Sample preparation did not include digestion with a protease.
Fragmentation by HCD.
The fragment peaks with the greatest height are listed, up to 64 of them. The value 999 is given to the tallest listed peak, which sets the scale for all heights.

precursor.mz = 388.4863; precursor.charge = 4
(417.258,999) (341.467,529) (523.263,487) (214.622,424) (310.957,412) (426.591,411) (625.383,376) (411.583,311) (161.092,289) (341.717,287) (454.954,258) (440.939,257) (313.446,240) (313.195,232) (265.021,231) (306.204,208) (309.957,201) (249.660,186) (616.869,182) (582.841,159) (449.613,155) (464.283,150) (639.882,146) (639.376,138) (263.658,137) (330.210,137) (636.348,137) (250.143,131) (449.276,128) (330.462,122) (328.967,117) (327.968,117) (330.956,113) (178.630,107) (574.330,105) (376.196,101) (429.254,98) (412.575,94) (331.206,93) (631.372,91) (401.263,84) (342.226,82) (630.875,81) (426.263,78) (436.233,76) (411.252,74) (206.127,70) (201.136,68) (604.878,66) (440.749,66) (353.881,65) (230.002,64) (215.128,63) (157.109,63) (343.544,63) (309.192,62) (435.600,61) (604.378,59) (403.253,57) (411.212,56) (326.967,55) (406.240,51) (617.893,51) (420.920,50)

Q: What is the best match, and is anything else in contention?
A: RRDAPAGRKVGLIAA (prob. 99%)

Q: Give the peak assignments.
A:
- b3^2+, 214.622
- b12^3+, 426.591
- y2, 161.092
- b11^2+, 582.841
- b13^3+, 464.283
- b12^2+ isotope, 639.882
- b12^2+, 639.376
- b4^2+, 250.143
- b11-NH3^2+, 574.330
- b12-NH3^2+ isotope, 631.372
- b12-NH3^2+, 630.875
- b8^2+, 440.749
- b2^2+, 157.109
- b3-NH3, 411.212

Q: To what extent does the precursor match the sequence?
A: theoretical_mz=388.4864; error=-0.3 ppm.

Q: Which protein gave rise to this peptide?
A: Large ribosomal subunit protein uL2 (RPL8, P62917), residues 226 to 240.